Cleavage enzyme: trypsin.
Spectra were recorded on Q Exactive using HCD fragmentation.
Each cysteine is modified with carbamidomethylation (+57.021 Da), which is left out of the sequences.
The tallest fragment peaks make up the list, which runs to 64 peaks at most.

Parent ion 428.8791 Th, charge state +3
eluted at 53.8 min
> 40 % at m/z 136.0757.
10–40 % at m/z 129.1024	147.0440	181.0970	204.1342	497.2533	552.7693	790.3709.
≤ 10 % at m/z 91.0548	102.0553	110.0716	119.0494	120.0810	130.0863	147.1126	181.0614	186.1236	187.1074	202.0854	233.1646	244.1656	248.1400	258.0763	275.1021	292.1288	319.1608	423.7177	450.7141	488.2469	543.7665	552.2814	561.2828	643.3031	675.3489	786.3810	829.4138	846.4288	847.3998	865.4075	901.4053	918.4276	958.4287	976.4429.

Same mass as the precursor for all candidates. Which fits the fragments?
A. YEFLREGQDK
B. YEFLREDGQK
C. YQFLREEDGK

YQFLREEDGK, candidate C. b and y ions matched in the spectrum: 2 for A, 2 for B and 9 for C.

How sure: secure, 99%
Fragment annotation: 147.1126 [y1], 204.1342 [y2], 319.1608 [y3], 846.4288 [y7], 423.7177 [y7^2+], 497.2533 [y8^2+], 561.2828 [y9^2+], 292.1288 [b2], 552.2814 [b4], 129.1024 [y1-H2O], 130.0863 [y1-NH3], 186.1236 [y2-H2O], 187.1074 [y2-NH3], 488.2469 [y8-H2O^2+], 552.7693 [y9-NH3^2+], 275.1021 [b2-NH3], 102.0553 [imm(E)], 120.0810 [imm(F)], 136.0757 [imm(Y)]